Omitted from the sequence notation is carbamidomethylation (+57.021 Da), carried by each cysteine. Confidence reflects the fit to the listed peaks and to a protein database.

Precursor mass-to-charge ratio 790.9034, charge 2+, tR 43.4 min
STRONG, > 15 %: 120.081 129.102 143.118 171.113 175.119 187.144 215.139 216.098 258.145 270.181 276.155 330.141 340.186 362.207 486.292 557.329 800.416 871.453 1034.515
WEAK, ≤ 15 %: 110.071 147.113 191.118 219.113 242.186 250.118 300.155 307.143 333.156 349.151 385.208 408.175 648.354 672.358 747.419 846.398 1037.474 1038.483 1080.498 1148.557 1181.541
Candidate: TLFANYAGADAPIEK, 99%
Modifications: none | Elemental formula: C72H109N17O23 | Monoisotopic mass: 1579.7882 Da | Mass error: +2.5 ppm | Intensity explained: 71% | Measured neutral mass: 1579.792 Da | Order taken from the database: T1-L2, G8-A9, P12-I13
Assignments: y1 at 147.113, y2 at 276.155, y4 at 486.292, y5 at 557.329, y6 at 672.358, y8 at 800.416, y9 at 871.453, y10 at 1034.515, y11 at 1148.557, b2 at 215.139, b3 at 362.207, y1-18 at 129.102, y2-18 at 258.145, a2 at 187.144, FA-28 internal at 191.118, FA internal at 219.113, FAN internal at 333.156, PIE internal at 340.186, ANY internal at 349.151, imm. F at 120.081

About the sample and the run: The sample is from Homo sapiens. Sample conditions: clinical group: histologically normal; time: adult; material: esophagus; extract: basic reversed-phase peptide fractionation; method: basic reversed-phase fractionation, LTQ Orbitrap Velos; fraction: 24. Peptide fragmentation: HCD.